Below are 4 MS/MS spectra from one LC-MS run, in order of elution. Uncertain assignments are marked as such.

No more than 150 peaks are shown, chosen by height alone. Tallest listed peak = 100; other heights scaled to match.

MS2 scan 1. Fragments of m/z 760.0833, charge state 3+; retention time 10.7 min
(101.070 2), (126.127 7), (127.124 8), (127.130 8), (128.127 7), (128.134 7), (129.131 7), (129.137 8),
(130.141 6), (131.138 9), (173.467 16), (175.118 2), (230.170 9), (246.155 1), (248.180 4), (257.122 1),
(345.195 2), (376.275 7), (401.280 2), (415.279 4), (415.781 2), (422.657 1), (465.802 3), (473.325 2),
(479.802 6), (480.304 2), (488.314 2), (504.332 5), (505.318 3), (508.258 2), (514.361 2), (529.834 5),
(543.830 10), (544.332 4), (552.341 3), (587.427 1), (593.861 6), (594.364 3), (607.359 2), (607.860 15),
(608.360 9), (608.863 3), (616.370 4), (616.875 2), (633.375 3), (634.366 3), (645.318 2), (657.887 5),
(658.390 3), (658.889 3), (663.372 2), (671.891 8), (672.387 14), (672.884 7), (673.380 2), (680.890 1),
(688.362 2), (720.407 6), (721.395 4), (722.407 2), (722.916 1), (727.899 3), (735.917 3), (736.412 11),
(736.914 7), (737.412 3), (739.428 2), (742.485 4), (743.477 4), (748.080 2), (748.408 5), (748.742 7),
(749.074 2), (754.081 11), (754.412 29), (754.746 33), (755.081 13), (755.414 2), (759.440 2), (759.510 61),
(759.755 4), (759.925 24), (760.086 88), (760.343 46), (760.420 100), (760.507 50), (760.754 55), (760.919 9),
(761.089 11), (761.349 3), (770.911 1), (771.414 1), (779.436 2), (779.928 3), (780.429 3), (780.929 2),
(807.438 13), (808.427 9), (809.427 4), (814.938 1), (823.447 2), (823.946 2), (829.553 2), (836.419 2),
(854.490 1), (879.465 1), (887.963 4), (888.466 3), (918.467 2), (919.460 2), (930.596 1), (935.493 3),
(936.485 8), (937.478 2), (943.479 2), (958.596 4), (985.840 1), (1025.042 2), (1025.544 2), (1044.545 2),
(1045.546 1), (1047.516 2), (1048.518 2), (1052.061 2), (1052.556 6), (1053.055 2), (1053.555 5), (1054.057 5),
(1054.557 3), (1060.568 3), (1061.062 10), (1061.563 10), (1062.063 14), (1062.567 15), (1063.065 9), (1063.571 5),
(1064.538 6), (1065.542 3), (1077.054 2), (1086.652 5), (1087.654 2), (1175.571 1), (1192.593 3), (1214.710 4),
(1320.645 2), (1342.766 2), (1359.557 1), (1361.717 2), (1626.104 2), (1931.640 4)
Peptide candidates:
1. [+229.1629]-K[+229.1629]LEEQQQQ[+0.9840]SSEQK[+229.1629] - 0.95
Mass error: -6.1 ppm
Explained intensity: 56%
Cleavages seen: 11 of 12
Organism: Chaetomium thermophilum
Peak annotations: y1 = 376.275, y2 = 504.332, y3 = 633.375, y4 = 720.407, y5 = 807.438, y6 = 936.485, y7 = 1064.538, y8 = 1192.593, y9 = 1320.645, b1 = 587.427, b3 = 829.553, b3++ = 415.279, b4 = 958.596, b4++ = 479.802, b5 = 1086.652, b5++ = 543.830, b6 = 1214.710, b6++ = 607.860, b7 = 1342.766, b7++ = 671.891, b8++ = 736.412, b9++ = 779.928, b10++ = 823.447, b11++ = 887.963, y6-H2O = 918.467, y6-NH3 = 919.460, y7-NH3 = 1047.516, y8-NH3 = 1175.571, b7-NH3++ = 663.372, b8-NH3++ = 727.899, b9-NH3++ = 771.414, b12-NH3++ = 943.479, a4 = 930.596, p-H2O+++ = 754.081, p-NH3+++ = 754.412, p+++ = 760.086, internal-QQ = 257.122, immonium Q = 101.070, intact tag = 230.170, reporter ion = 126.127, reporter ion = 127.124, reporter ion = 127.130, reporter ion = 128.127, reporter ion = 128.134, reporter ion = 129.131, reporter ion = 129.137, reporter ion = 130.141, reporter ion = 131.138, b3++ iso1 = 415.781, b4++ iso1 = 480.304, b5++ iso1 = 544.332, b6++ iso1 = 608.360, b6++ iso2 = 608.863, b8++ iso1 = 736.914, b8++ iso2 = 737.412, p-NH3+++ iso1 = 754.746, p-NH3+++ iso2 = 755.081, p-NH3+++ iso3 = 755.414, p+++ iso1 = 760.420, p+++ iso2 = 760.754, p+++ iso3 = 761.089, b9++ iso1 = 780.429, b9++ iso2 = 780.929, b10++ iso1 = 823.946, b11++ iso1 = 888.466, y7-NH3 iso1 = 1048.518, y7 iso1 = 1065.542, b5 iso1 = 1087.654

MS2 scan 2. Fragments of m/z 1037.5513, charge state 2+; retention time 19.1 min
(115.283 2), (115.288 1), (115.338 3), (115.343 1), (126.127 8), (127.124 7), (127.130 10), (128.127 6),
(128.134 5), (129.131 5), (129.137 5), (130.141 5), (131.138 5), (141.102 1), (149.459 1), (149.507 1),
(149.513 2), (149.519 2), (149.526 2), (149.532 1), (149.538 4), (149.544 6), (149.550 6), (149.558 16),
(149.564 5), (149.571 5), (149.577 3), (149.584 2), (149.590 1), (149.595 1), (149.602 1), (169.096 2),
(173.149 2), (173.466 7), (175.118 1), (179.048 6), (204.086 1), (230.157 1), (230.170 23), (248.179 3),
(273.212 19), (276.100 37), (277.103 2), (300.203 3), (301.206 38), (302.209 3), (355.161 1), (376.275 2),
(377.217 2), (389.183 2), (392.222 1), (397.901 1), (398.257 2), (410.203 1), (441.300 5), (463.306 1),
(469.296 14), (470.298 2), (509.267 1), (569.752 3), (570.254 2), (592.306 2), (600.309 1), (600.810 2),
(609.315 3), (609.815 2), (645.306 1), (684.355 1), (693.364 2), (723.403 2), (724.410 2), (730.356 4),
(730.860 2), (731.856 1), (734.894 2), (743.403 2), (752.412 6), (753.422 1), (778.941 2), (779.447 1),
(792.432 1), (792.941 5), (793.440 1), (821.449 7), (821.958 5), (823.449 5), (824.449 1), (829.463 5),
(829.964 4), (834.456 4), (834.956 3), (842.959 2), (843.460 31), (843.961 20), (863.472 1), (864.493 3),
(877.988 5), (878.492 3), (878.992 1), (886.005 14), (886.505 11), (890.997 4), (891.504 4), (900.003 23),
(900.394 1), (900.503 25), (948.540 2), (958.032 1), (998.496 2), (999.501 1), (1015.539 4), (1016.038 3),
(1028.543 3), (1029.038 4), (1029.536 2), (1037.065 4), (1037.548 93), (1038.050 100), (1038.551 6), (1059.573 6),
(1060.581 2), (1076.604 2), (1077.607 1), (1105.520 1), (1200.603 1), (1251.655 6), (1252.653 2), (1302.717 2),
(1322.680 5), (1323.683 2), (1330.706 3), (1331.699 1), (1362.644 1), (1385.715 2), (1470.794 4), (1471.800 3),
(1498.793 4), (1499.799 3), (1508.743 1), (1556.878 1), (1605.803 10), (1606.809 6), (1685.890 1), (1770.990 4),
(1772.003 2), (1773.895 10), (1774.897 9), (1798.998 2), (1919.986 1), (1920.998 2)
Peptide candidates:
1. [+229.1629]-APAPGEAPRPPNTVTIPC[+57.0215] - 0.99
Mass error: +0.0 ppm
Explained intensity: 72%
Cleavages seen: 12 of 17
Organism: Chaetomium thermophilum
Peak annotations: y1 = 179.048, y2 = 276.100, y3 = 389.183, y9 = 998.496, y11 = 1251.655, y12 = 1322.680, y14 = 1508.743, y15 = 1605.803, y17 = 1773.895, b1 = 301.206, b2 = 398.257, b3 = 469.296, b6 = 752.412, b7 = 823.449, b9 = 1076.604, b13++ = 743.403, b14++ = 792.941, b15++ = 843.460, b16 = 1798.998, b16++ = 900.003, b9-NH3 = 1059.573, b13-NH3++ = 734.894, b15-H2O++ = 834.456, b16-H2O++ = 890.997, a1 = 273.212, a3 = 441.300, p-H2O++ = 1028.543, p-NH3++ = 1029.038, p++ = 1037.548, internal-PA-CO = 141.102, internal-PA = 169.096, internal-APGE = 355.161, internal-PPNT = 410.203, internal-PPNTV = 509.267, intact tag = 230.170, reporter ion = 126.127, reporter ion = 127.124, reporter ion = 127.130, reporter ion = 128.127, reporter ion = 128.134, reporter ion = 129.131, reporter ion = 129.137, reporter ion = 130.141, reporter ion = 131.138, y2 iso1 = 277.103, b1 iso1 = 302.209, b3 iso1 = 470.298, b14++ iso1 = 793.440, b7 iso1 = 824.449, b15-H2O++ iso1 = 834.956, b15++ iso1 = 843.961, b16-H2O++ iso1 = 891.504, b16++ iso1 = 900.503, y9 iso1 = 999.501, p-NH3++ iso1 = 1029.536, p++ iso1 = 1038.050, p++ iso2 = 1038.551, b9-NH3 iso1 = 1060.581, b9 iso1 = 1077.607, y11 iso1 = 1252.653, y12 iso1 = 1323.683, y15 iso1 = 1606.809, y17 iso1 = 1774.897

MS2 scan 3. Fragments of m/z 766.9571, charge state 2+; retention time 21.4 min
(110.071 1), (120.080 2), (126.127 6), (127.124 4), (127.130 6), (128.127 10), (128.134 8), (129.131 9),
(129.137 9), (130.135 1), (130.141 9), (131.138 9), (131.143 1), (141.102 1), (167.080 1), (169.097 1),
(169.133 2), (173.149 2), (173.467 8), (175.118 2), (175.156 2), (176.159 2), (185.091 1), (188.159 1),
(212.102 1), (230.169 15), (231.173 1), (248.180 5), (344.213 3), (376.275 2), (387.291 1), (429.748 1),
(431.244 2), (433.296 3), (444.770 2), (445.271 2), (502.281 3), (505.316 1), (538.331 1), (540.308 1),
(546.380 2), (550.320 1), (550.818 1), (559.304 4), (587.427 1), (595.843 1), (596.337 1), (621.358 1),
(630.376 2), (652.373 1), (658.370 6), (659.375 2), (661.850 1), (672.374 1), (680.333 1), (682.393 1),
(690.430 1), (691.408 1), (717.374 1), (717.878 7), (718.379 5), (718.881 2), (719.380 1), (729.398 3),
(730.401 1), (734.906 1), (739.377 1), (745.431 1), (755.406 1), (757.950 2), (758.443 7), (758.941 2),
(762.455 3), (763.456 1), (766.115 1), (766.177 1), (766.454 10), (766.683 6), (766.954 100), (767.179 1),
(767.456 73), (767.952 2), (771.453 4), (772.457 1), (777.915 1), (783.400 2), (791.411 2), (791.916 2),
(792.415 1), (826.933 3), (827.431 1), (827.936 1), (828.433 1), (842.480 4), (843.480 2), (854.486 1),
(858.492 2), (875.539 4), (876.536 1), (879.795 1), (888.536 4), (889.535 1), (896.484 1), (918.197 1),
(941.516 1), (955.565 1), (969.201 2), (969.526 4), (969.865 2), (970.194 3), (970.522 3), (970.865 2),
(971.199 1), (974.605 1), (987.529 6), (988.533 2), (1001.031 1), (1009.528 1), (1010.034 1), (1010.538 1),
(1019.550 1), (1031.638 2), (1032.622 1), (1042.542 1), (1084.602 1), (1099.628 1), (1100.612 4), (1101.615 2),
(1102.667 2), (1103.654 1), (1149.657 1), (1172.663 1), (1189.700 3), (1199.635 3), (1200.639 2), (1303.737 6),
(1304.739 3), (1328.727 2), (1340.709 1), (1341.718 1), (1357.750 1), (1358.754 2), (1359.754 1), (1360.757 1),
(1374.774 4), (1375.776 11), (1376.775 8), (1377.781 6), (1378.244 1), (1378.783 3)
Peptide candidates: no peptide assigned

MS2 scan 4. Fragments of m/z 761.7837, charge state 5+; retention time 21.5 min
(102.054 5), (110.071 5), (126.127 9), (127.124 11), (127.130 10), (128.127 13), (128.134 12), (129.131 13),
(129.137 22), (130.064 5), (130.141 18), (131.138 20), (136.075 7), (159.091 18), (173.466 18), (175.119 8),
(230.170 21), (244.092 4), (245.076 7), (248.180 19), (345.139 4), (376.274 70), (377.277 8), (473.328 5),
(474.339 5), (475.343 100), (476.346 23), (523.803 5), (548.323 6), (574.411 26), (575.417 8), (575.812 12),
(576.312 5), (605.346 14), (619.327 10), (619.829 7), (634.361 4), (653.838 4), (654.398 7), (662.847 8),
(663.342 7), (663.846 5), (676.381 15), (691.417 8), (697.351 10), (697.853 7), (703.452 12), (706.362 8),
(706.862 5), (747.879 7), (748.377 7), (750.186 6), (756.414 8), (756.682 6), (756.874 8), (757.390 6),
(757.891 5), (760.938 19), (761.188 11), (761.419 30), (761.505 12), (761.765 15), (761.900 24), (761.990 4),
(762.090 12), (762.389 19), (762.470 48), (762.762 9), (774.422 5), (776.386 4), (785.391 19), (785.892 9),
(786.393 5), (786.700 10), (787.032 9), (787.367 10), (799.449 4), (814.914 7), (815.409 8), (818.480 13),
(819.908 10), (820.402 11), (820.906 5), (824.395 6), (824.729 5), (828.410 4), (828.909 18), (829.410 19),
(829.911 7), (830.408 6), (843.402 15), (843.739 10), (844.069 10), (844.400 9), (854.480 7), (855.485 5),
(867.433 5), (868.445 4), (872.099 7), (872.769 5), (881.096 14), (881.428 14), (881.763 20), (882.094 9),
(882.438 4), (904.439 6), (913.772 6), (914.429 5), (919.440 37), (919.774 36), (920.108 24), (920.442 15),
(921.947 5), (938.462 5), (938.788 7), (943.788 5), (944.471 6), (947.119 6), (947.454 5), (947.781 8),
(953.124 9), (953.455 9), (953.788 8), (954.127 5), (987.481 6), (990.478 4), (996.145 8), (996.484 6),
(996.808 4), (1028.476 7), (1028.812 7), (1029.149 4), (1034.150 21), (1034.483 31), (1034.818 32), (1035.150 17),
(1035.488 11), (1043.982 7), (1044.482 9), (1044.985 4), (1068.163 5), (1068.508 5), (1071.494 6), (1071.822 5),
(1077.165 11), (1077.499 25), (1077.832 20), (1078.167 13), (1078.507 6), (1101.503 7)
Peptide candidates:
1. [+229.1629]-SK[+229.1629]SEMESSSTGSWEDDRLGIDTQDEVVK[+229.1629] via the M+2 peak - 0.98
Explained intensity: 65%
Cleavages seen: 20 of 27
Organism: Chaetomium thermophilum
Peak annotations: y1 = 376.274, y2 = 475.343, y3 = 574.411, y4 = 703.452, y5 = 818.480, b6++ = 575.812, b7++ = 619.327, b8++ = 662.847, b9++ = 706.362, b11++ = 785.391, b12++ = 828.909, b13++ = 921.947, b15++ = 1043.982, b16++ = 1101.503, b17+++ = 786.700, b18+++ = 824.395, b19+++ = 843.402, b20+++ = 881.096, b21+++ = 919.440, b22+++ = 953.124, b24+++ = 1034.150, b25+++ = 1077.165, b8-H2O++ = 653.838, b9-H2O++ = 697.351, b10-H2O++ = 747.879, b11-H2O++ = 776.386, b12-H2O++ = 819.908, internal-QD = 244.092, internal-ED = 245.076, internal-DTQ = 345.139, immonium E = 102.054, immonium W = 159.091, intact tag = 230.170, reporter ion = 126.127, reporter ion = 127.124, reporter ion = 127.130, reporter ion = 128.127, reporter ion = 128.134, reporter ion = 129.131, reporter ion = 129.137, reporter ion = 130.141, reporter ion = 131.138, y1 iso1 = 377.277, y2 iso1 = 476.346, y3 iso1 = 575.417, b6++ iso1 = 576.312, b7++ iso1 = 619.829, b9-H2O++ iso1 = 697.853, b9++ iso1 = 706.862, b10-H2O++ iso1 = 748.377, b11++ iso1 = 785.892, b11++ iso2 = 786.393, b17+++ iso1 = 787.032, b17+++ iso2 = 787.367, b18+++ iso1 = 824.729, b12++ iso1 = 829.410, b12++ iso2 = 829.911, b12++ iso3 = 830.408, b19+++ iso1 = 843.739, b19+++ iso2 = 844.069, b19+++ iso3 = 844.400, b20+++ iso1 = 881.428, b20+++ iso2 = 881.763, b20+++ iso3 = 882.094, b21+++ iso1 = 919.774, b21+++ iso2 = 920.108, b21+++ iso3 = 920.442, b22+++ iso1 = 953.455, b22+++ iso2 = 953.788, b22+++ iso3 = 954.127, b24+++ iso1 = 1034.483, b24+++ iso2 = 1034.818, b24+++ iso3 = 1035.150, b15++ iso1 = 1044.482, b15++ iso2 = 1044.985, b25+++ iso1 = 1077.499, b25+++ iso2 = 1077.832, b25+++ iso3 = 1078.167

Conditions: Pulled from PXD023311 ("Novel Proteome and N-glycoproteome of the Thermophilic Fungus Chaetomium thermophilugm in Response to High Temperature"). Sample origin: Thermochaetoides thermophila. Conditions of this sample: strain: CGMCC 3.17990; material: mycelium; medium: CCM medium; time: 3 days growth; temperature: 30, 50 and 55 °C mixed in one TMT set; fraction: 5. Digestion: trypsin. Spectra were acquired by HCD fragmentation; the instrument was Q Exactive Plus.